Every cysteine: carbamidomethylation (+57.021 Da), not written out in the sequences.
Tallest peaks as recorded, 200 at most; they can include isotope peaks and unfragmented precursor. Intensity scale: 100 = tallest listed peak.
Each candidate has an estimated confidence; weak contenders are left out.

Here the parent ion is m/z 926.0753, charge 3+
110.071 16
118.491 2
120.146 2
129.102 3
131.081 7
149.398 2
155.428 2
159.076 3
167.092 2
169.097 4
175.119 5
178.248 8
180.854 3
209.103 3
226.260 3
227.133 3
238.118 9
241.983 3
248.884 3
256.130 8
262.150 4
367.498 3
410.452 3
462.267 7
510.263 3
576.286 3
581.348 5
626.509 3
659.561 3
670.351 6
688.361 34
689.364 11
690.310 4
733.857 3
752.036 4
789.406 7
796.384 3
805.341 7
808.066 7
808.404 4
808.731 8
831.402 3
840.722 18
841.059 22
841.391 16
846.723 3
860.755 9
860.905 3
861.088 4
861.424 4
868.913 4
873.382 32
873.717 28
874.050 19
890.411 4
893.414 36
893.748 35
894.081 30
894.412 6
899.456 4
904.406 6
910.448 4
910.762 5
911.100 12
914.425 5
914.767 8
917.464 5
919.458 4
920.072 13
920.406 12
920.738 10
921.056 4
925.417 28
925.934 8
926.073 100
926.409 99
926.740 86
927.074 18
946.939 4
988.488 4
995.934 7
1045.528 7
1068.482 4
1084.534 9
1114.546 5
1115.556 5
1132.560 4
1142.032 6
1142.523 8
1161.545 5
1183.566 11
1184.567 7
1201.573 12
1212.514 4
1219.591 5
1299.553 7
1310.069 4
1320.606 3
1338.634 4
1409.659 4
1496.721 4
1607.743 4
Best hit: SAPAS(+79.97)PNHAGVLSAHSS(+79.97)GAQTPESLSR, about even / SAPASPNHAGVLS(+79.97)AHSS(+79.97)GAQTPESLSR, less likely
Protein: Forkhead box protein K2 (FOXK2, Q01167)
What each peak is, assuming the first:
immonium H 110.07
a2 131.08
b2 159.08
int. AP 169.10
y1 175.12
int. HA 209.10
b3-18 238.12
b3 256.13
y2 262.15
y4 462.27
int. PNHAGV 576.29
y6-18 670.35
y6 688.36
y6 isotope 689.36
b16-98^2+ 733.86
y7 789.41
y25^3+ 873.38
y25^3+ isotope 873.72
y25^3+ 2nd isotope 874.05
precursor-98^3+ 893.41
precursor-98^3+ isotope 893.75
precursor-98^3+ 2nd isotope 894.08
precursor-98^3+ 3rd isotope 894.41
y8-18 899.46
y8 917.46
precursor-18^3+ 920.07
precursor-18^3+ isotope 920.41
precursor-18^3+ 2nd isotope 920.74
precursor^3+ 926.07
precursor^3+ isotope 926.41
precursor^3+ 2nd isotope 926.74
precursor^3+ 3rd isotope 927.07
b21-98^2+ 995.93
y10 1045.53
y11-98 1114.55
y11-98 isotope 1115.56
y22^2+ 1142.03
y12-98 1201.57
y11 1212.51
y12 1299.55
y13-98 1338.63
y14-98 1409.66
y15-98 1496.72

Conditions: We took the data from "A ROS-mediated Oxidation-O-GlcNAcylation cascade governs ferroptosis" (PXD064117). The origin of the sample is Homo sapiens. Conditions of this sample: material: immunoprecipitated FOXK2 protein; extract: FOXK2 immunoprecipitation, S-Trap digest. Protein digestion was performed with trypsin. Measured on Orbitrap Fusion Lumos (HCD).